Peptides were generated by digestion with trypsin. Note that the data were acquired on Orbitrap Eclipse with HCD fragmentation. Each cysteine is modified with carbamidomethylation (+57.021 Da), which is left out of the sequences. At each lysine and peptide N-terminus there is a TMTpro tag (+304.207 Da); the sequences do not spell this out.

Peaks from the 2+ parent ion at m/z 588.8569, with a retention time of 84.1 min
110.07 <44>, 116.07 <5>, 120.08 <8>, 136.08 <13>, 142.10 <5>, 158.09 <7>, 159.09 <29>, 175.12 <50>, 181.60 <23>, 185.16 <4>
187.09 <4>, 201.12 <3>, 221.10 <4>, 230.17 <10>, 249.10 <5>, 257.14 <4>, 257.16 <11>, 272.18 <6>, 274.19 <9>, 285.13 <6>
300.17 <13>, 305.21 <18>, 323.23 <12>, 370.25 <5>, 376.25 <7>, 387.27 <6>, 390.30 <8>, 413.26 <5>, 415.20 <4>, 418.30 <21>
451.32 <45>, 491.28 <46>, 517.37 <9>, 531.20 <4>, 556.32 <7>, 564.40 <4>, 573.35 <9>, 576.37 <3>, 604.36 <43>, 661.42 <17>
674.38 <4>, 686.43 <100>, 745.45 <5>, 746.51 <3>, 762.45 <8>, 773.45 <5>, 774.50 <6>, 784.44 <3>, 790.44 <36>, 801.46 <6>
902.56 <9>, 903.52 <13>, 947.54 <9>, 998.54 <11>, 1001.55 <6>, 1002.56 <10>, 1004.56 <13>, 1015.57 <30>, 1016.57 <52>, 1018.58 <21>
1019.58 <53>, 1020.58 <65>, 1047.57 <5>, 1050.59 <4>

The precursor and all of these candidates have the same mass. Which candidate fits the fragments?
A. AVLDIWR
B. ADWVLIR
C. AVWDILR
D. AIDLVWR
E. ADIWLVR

Candidate E.

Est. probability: 0.99
Identified fragments: {"y1-NH3": 158.09, "W immonium": 159.09, "y1": 175.12, "y2-NH3": 257.16, "y2": 274.19, "cleaved tag": 305.21, "y3-NH3": 370.25, "b1": 376.25, "y3": 387.27, "int(IWL)": 413.26, "int(DIW)": 415.20, "b2": 491.28, "y4-NH3": 556.32, "y4": 573.35, "a3": 576.37, "b3": 604.36, "y5": 686.43, "a4": 762.45, "y6-NH3": 784.44, "b4": 790.44, "y6": 801.46, "b5": 903.52}